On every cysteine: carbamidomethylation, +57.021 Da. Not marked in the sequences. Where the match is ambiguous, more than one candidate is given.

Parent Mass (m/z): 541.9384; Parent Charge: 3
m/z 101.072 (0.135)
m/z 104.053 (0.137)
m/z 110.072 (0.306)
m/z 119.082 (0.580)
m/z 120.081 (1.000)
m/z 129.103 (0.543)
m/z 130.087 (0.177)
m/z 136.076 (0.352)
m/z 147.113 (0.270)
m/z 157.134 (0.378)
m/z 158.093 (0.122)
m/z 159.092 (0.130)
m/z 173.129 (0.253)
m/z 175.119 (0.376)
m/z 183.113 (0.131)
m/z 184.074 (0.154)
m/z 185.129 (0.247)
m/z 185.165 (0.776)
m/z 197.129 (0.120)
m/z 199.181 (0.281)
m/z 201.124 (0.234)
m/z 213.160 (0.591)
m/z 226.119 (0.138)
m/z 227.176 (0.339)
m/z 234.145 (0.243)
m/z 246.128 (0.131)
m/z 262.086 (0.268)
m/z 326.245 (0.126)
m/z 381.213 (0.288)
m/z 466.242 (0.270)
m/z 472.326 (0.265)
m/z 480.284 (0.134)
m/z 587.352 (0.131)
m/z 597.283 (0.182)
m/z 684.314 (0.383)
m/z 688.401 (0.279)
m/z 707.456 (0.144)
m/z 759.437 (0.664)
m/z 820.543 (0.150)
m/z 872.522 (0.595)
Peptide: AIGCPAGLSISMFSGR
Confidence: 0.90
PTMs: only the fixed ones; Calculated mass: 1622.7909 Da; Cleavages seen: 5 of 15; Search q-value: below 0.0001; Protein match: alanine--glyoxylate transaminase (NCU01821, Q7RWC1); Observed mass: 1622.793 Da
Identified fragments: 175.119 (y1); 466.242 (y4); 597.283 (y5); 684.314 (y6); 185.129 (b2); 158.093 (y1-NH3); 157.134 (a2); 226.119 (internal PAG); 104.053 (imm. M); 120.081 (imm. F)

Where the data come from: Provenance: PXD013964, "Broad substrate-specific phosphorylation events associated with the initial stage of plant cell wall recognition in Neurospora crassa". Biological source: Neurospora crassa. Sample details: strain: FGSC 2489; genotype: wild type; medium: Vogel's salts, pre-grown on 2% sucrose; treatment: D-galacturonic acid + L-rhamnose; dose: 1 mM each; time: 2 minute. The peptides result from digestion with trypsin. These spectra were measured on Q Exactive.